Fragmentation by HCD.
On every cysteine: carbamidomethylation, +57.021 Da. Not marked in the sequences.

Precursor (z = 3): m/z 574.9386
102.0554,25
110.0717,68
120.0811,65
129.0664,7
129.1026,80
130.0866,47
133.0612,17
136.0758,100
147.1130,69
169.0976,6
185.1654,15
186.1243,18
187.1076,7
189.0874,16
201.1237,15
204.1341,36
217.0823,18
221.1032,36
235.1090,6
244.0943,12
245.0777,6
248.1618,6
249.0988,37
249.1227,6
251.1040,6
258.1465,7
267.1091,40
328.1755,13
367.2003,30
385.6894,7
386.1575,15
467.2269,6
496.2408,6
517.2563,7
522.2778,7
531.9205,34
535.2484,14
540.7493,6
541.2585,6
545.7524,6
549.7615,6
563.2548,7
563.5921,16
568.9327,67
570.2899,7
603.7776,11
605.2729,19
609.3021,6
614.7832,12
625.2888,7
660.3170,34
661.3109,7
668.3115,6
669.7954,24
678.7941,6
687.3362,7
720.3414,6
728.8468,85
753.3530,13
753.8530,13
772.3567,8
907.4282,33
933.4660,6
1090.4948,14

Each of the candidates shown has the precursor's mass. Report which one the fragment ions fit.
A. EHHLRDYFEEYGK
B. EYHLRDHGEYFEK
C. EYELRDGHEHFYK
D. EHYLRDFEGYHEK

It's A: EHHLRDYFEEYGK. b and y ions matched: 13 for A, 2 for B, 2 for C and 5 for D.

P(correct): 90%
Interpreted peaks: Y immonium 136.0758; y11++ 728.8468; y1-H2O 129.1026; y1 147.1130; H immonium 110.0717; p-H2O+++ 568.9327; F immonium 120.0811; y1-NH3 130.0866; b2 267.1091; b2-H2O 249.0988; y2 204.1341; y12+++ 531.9205; y10++ 660.3170; y3 367.2003; a1 102.0554; b10-H2O++ 669.7954; b9-H2O++ 605.2729; y2-H2O 186.1243; b3-H2O 386.1575; b5-H2O++ 328.1755; y9++ 603.7776; y6 772.3567; b4 517.2563; y5 625.2888; y2-NH3 187.1076; b6-H2O++ 385.6894; HLRD internal 522.2778; b10++ 678.7941; y11-NH3++ 720.3414; b8++ 549.7615; y4 496.2408; b7-H2O++ 467.2269; b8-H2O++ 540.7493